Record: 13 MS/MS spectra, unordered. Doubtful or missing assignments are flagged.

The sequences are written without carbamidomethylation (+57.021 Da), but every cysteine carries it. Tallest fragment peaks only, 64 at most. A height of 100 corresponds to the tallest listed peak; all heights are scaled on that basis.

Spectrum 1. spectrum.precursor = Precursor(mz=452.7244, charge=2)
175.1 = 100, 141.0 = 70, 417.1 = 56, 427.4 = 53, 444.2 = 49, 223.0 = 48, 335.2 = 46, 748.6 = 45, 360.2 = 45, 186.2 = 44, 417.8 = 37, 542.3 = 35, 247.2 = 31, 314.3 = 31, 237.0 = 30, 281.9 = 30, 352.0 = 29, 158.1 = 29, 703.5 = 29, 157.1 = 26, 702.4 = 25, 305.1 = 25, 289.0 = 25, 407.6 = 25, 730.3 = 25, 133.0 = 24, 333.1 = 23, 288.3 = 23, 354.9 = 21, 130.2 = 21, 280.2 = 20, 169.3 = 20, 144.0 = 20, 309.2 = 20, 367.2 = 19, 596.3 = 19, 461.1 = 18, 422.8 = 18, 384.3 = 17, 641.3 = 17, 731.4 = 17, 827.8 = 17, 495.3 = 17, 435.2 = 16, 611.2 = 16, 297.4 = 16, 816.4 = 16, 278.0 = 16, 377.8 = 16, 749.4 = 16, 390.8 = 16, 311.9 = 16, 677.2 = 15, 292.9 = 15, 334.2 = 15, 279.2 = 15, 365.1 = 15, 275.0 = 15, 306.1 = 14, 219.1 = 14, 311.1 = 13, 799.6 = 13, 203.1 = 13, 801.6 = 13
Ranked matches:
1. ANCDLRR, probability 0.99
Theoretical neutral mass: 903.4345 Da
Bonds covered: 5 of 6
Peak assignments:
y_1 175.1
y_4^2 280.2
y_5^2 360.2
y_6^2 417.1
b_2 186.2
b_4 461.1
b_6 730.3
y_1-18 157.1
a_2 or y_1-17 158.1

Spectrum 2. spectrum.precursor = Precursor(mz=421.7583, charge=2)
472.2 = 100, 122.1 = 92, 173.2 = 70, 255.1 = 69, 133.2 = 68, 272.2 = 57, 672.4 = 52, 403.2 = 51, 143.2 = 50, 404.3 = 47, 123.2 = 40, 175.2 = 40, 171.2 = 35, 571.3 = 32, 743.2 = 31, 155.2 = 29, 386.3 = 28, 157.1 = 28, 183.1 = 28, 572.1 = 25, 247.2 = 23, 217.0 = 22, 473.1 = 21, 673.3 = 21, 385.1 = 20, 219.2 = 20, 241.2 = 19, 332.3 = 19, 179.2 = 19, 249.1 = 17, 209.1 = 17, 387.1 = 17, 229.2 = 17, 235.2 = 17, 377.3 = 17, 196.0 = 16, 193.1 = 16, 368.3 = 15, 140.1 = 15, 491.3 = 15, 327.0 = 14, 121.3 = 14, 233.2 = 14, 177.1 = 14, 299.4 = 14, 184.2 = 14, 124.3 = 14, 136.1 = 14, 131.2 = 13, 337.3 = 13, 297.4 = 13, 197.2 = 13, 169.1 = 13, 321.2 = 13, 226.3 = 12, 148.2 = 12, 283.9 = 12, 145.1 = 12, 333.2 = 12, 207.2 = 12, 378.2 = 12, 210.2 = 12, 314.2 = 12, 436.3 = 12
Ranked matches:
1. [Acetyl]-KVTSLPR, probability 0.98
Theoretical neutral mass: 841.5022 Da
Bonds covered: 5 of 6
Peak assignments:
y_1 175.2
y_2 272.2
y_3 385.1
y_4 472.2
y_6 672.4
b_1 171.2
b_5 571.3
y_1-18 157.1
a_1 143.2
y_4 13C 473.1
y_6 13C 673.3

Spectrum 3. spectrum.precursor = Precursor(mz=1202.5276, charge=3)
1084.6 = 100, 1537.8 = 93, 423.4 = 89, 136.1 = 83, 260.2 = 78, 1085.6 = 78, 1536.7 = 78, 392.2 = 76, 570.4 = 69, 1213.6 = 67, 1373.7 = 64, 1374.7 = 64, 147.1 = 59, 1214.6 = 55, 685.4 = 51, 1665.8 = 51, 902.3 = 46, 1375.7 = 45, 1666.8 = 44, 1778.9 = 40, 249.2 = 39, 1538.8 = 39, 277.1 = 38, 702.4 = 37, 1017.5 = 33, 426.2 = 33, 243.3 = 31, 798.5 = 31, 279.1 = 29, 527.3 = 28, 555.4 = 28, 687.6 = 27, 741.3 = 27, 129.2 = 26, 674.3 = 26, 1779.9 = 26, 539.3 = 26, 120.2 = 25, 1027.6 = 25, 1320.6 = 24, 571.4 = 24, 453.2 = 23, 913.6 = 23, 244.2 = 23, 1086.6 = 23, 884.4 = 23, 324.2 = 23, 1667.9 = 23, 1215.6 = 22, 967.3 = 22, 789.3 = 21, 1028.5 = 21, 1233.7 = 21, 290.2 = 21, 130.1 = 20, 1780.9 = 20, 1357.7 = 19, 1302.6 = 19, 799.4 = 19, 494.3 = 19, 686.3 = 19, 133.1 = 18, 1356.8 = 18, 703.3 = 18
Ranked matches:
1. LYDYFSLDTDSFCTVLEYCEGNDLDFYLK, probability 0.99
Theoretical neutral mass: 3604.5578 Da
Bonds covered: 22 of 28
Source protein: Serine/threonine-protein kinase tousled-like 2 (TLK2, Q86UE8)
Residues: 529-557
Species: Homo sapiens
Peak assignments:
y_1 147.1
y_2 260.2
y_3 423.4
y_4 570.4
y_5 685.4
y_6 798.5
y_7 913.6
y_8 1027.6
y_9 1084.6
y_10 1213.6
y_11 1373.7
y_11^2 687.6
y_12 1536.7
y_13 1665.8
y_14 1778.9
b_2 277.1
b_3 392.2
b_4 555.4
b_5 702.4
b_6 789.3
b_8 1017.5
b_10 1233.7
b_11 1320.6
y_1-18 129.2
y_2-17 243.3
b_7-18 884.4
b_11-18 1302.6
a_2 249.2
a_4 527.3
a_5 674.3
imm(F) 120.2
imm(Y) 136.1
y_4 13C 571.4
y_5 13C 686.3
b_5 13C 703.3
y_6 13C 799.4
y_9 13C 1085.6
y_10 13C 1214.6
y_11 13C 1374.7
y_13 13C 1666.8
y_14 13C 1779.9

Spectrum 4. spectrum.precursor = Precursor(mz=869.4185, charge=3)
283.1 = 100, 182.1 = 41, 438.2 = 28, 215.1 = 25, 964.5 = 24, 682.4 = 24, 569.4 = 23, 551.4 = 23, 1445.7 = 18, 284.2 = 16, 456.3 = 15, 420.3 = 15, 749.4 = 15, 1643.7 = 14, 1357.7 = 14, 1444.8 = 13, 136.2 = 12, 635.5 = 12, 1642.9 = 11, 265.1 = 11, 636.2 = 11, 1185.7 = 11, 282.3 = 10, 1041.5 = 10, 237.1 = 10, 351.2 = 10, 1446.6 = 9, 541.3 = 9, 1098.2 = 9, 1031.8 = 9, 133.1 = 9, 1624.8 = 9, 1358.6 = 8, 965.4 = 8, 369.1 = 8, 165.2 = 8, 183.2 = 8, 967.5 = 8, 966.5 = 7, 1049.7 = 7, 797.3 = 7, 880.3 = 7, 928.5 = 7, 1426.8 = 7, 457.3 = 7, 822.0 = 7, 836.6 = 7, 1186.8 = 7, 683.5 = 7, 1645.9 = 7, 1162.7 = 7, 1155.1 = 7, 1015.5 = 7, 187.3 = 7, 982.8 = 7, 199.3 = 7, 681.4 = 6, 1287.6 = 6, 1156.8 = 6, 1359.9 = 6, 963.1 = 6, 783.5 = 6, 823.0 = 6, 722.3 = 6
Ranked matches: not identified

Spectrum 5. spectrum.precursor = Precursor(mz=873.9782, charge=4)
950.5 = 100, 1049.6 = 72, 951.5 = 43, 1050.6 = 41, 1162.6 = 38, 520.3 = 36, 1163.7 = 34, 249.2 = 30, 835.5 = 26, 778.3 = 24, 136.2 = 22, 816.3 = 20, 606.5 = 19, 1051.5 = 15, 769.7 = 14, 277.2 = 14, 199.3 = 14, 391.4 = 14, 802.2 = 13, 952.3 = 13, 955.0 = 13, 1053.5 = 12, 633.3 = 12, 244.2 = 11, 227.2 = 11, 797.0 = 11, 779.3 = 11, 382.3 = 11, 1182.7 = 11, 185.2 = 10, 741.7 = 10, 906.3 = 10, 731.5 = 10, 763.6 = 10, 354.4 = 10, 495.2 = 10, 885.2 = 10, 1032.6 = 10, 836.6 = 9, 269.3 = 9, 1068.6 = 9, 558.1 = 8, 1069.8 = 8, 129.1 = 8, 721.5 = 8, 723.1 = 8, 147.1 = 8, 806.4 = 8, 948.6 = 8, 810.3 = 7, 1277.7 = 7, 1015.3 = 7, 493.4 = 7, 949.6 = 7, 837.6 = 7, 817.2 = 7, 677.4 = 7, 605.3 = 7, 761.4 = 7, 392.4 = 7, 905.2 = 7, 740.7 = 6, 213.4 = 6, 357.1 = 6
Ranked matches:
1. YLNEIKPPIIHYDLKPGNILLVNGTACGEIK, probability 0.99
Theoretical neutral mass: 3491.8850 Da
Bonds covered: 13 of 30
Source protein: Serine/threonine-protein kinase tousled-like 2 (TLK2, Q86UE8)
Residues: 580-610
Species: Homo sapiens
Peak assignments:
y_1 147.1
y_5 606.5
y_6 677.4
y_7 778.3
y_8 835.5
b_2 277.2
b_3 391.4
b_4 520.3
b_5 633.3
b_9 1068.6
b_12^2 741.7
b_18^2 1053.5
b_19^3 740.7
y_1-18 129.1
a_2 249.2
a_5 605.3
imm(Y) 136.2
y_7 13C 779.3
y_8 13C 836.6

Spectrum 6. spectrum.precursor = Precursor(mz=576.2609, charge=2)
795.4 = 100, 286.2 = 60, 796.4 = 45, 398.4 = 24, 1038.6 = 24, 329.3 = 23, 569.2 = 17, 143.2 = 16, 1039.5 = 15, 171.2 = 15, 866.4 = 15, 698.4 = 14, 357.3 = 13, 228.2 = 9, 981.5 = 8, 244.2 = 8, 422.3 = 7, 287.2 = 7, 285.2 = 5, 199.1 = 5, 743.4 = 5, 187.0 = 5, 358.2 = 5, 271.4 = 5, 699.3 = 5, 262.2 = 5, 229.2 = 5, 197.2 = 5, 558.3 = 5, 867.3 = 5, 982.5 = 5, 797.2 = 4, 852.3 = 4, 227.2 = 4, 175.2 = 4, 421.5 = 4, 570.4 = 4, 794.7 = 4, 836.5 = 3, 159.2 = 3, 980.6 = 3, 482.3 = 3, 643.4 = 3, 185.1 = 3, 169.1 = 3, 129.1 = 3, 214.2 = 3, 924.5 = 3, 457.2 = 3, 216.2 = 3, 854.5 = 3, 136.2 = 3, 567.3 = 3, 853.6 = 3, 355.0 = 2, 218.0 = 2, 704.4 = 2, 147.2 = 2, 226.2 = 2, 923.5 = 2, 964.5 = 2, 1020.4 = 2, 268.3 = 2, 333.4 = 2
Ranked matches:
1. LGDPDTAFCR, probability 0.95
Theoretical neutral mass: 1150.5077 Da
Bonds covered: 5 of 9
Peak assignments:
y_1 175.2
y_3 482.3
y_7 866.4
y_8 981.5
y_9 1038.6
b_2 171.2
b_3 286.2
y_9-18 1020.4
b_3-18 268.3
a_2 143.2
y_7 13C 867.3
y_8 13C 982.5
y_9 13C 1039.5

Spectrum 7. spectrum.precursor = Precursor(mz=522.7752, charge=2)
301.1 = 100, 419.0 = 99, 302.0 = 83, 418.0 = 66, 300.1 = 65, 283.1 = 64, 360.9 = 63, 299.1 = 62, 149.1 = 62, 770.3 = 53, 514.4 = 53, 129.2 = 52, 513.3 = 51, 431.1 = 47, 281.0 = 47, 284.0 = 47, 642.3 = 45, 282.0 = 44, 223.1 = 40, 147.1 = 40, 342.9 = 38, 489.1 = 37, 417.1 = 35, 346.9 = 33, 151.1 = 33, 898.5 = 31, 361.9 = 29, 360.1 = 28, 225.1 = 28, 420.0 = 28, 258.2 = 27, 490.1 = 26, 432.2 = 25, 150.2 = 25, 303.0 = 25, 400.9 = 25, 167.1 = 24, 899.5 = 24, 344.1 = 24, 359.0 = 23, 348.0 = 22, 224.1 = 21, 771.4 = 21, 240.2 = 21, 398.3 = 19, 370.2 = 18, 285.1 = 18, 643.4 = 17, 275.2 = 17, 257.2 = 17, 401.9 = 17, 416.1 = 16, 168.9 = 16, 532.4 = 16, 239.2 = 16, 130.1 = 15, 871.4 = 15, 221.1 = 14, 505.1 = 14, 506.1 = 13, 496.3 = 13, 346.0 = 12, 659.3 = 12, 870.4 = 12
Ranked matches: unidentified

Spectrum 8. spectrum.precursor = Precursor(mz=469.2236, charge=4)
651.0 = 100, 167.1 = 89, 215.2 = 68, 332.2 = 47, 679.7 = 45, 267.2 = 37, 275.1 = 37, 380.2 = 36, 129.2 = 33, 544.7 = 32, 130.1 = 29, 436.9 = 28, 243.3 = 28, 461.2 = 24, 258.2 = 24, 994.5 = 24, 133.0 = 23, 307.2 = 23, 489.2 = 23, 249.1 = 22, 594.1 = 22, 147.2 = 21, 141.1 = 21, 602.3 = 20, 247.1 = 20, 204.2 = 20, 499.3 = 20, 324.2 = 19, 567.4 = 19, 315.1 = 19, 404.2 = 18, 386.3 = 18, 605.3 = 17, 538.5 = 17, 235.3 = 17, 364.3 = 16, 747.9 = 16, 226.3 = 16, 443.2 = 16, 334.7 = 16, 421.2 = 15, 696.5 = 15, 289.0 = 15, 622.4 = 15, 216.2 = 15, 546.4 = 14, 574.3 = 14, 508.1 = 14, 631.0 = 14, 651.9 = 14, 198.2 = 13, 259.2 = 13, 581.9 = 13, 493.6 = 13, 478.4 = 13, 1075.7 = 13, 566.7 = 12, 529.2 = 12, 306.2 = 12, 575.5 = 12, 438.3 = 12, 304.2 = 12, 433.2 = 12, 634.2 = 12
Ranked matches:
1. KEKSM[Oxidation]ASGAILS[Phospho]DGAGQK, probability 0.60
2. KEKSM[Oxidation]AS[Phospho]GAILSDGAGQK, probability 0.25
3. KEKS[Phospho]M[Oxidation]ASGAILSDGAGQK, probability 0.10
Too few site-determining ions to place the modification firmly.
Peak assignments, taking the likeliest candidate:
y_1 147.2
y_2 275.1
y_3 332.2
b_2 258.2
b_3 386.3
y_1-18 129.2
y_3-17 315.1
y_5-17 443.2
b_5-18 602.3

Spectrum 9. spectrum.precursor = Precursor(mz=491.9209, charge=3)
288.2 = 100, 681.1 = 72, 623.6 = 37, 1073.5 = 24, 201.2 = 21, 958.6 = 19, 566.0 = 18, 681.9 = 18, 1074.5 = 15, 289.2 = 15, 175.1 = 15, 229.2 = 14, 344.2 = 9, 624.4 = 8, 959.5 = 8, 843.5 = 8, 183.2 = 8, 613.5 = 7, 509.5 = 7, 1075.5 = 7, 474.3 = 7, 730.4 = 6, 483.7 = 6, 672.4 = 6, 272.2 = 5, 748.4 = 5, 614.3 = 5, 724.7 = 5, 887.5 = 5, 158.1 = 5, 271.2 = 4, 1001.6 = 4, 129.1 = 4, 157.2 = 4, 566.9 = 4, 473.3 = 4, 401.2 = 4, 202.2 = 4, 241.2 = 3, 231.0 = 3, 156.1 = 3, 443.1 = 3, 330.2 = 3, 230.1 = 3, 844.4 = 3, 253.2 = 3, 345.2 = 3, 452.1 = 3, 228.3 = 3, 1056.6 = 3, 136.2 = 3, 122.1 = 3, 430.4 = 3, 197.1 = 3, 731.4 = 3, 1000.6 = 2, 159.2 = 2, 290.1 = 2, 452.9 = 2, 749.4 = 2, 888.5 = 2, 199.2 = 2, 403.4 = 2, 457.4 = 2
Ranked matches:
1. IDDLLRANCDLR, probability 0.99
Theoretical neutral mass: 1472.7406 Da
Bonds covered: 8 of 11
Peak assignments:
y_1 175.1
y_2 288.2
y_3 403.4
y_6 748.4
y_8^2 509.5
y_9^2 566.0
y_10^2 623.6
y_11^2 681.1
b_2 229.2
b_3 344.2
b_4 457.4
y_1-17 158.1
y_2-17 271.2
a_2 201.2
y_6 13C 749.4

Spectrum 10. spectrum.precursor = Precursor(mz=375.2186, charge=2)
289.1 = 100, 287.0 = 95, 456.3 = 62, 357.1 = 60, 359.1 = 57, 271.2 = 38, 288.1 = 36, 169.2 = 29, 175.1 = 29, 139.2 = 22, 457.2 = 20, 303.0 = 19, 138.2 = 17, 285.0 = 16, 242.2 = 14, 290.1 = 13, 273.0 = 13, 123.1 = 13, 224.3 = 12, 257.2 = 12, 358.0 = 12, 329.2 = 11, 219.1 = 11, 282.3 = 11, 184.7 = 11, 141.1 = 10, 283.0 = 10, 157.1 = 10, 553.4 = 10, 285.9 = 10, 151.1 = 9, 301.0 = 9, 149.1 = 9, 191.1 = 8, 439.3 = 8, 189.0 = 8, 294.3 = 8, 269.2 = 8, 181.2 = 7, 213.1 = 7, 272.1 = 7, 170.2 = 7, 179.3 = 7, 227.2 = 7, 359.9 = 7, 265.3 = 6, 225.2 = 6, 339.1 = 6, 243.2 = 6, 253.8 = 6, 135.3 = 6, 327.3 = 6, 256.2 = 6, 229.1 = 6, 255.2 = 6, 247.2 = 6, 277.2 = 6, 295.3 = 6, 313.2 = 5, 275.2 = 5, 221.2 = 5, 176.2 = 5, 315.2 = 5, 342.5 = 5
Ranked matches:
1. [Acetyl]-PGPPALR, probability 0.70
2. VPPPPSR, probability 0.25
More than one sequence is compatible with the scan.
Peak assignments, taking the likeliest candidate:
y_1 175.1
y_3 359.1
y_4 456.3
y_5 553.4
y_1-18 157.1
a_2 169.2
y_3 13C 359.9
y_4 13C 457.2

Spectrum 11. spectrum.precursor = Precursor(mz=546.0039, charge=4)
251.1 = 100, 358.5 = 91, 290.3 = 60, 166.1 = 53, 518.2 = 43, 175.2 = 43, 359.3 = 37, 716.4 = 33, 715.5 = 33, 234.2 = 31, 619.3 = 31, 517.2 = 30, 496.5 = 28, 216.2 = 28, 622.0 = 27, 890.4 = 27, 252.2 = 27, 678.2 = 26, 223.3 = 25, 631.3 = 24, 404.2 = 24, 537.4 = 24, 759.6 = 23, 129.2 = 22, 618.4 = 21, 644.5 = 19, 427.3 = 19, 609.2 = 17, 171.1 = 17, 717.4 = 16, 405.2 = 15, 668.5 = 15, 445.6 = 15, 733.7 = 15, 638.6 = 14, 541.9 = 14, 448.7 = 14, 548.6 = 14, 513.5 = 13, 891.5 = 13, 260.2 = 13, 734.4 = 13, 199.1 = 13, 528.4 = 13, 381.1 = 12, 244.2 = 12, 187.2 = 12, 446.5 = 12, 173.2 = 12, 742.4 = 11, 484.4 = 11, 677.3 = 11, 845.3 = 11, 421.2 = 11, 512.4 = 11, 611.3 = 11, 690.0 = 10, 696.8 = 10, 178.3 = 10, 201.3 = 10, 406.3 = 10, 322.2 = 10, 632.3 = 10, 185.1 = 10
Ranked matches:
1. IHNEDNSQFKDHPTLNDR selected as M+1, probability 0.90
Theoretical neutral mass: 2179.0043 Da
Bonds covered: 11 of 17
Peak assignments:
y_1 175.2
y_2 290.3
y_3 404.2
y_4 517.2
y_5 618.4
y_6 715.5
y_6^2 358.5
y_8^2 484.4
y_9^2 548.6
y_10^2 622.0
b_2 251.1
b_5 609.2
b_12^2 733.7
a_2 223.3

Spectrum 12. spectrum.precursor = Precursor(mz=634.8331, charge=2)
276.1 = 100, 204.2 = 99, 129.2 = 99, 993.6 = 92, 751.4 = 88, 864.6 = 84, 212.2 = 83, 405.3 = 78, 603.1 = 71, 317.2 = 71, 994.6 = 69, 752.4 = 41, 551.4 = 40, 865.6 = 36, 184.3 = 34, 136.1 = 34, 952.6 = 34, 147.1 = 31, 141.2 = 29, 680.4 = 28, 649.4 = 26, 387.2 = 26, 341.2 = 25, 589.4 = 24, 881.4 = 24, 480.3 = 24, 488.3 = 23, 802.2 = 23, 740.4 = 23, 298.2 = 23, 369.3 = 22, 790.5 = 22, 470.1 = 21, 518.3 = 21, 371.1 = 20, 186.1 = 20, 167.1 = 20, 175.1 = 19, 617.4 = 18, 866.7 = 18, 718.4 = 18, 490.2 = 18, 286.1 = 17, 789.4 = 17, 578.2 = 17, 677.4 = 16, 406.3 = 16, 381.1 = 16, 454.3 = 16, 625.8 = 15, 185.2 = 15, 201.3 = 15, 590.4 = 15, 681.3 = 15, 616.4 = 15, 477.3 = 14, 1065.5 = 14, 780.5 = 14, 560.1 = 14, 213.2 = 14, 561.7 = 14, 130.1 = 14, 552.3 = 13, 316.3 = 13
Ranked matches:
1. M[Oxidation]KEIAEAYLGK, probability 0.90
2. M[Oxidation]QKLYTSTLPA, probability 0.05
Theoretical neutral mass: 1267.6482 Da
Bonds covered: 9 of 10
Peak assignments, taking the likeliest candidate:
y_1 147.1
y_2 204.2
y_3 317.2
y_4 480.3
y_5 551.4
y_6 680.4
y_7 751.4
y_8 864.6
y_9 993.6
b_2 276.1
b_3 405.3
b_4 518.3
b_5 589.4
b_6 718.4
b_7 789.4
b_8 952.6
b_9 1065.5
y_1-18 129.2
y_2-18 186.1
b_3-18 387.2
p-18^2 625.8
imm(Y) 136.1
b_3 13C 406.3
y_5 13C 552.3
y_6 13C 681.3
y_7 13C 752.4
y_8 13C 865.6
y_9 13C 994.6

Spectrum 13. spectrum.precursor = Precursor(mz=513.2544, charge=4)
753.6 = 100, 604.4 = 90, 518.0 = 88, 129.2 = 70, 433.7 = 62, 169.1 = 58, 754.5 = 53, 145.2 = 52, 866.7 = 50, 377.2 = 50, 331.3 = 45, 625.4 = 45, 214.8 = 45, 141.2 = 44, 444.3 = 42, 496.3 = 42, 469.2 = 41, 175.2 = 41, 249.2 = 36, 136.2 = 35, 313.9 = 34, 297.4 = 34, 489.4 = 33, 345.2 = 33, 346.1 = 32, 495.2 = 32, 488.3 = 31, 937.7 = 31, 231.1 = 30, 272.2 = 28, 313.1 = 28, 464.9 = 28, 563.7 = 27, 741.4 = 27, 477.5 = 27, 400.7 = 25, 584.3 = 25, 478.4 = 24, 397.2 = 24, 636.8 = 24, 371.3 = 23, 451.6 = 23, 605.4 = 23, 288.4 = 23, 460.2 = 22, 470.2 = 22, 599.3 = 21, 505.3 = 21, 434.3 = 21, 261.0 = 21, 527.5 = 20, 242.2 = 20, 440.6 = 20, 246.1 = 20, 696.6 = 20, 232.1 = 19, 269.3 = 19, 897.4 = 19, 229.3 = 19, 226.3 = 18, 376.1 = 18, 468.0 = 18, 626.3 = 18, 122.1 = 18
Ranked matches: unassigned

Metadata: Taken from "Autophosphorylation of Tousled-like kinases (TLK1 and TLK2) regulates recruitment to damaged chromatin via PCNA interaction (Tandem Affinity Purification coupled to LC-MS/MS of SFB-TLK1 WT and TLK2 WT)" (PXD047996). The sample was sourced from Homo sapiens. The study asks how Tousled-like kinases TLK1 and TLK2 are recruited to damaged chromatin. This dataset holds tandem affinity purification mass spectrometry of tagged wild-type TLK1 and TLK2 expressed in HEK293T cells to identify their interaction partners. Tandem mass spectra were obtained on Orbitrap Fusion. MS2 resolution: low (0.5 m/z tolerance).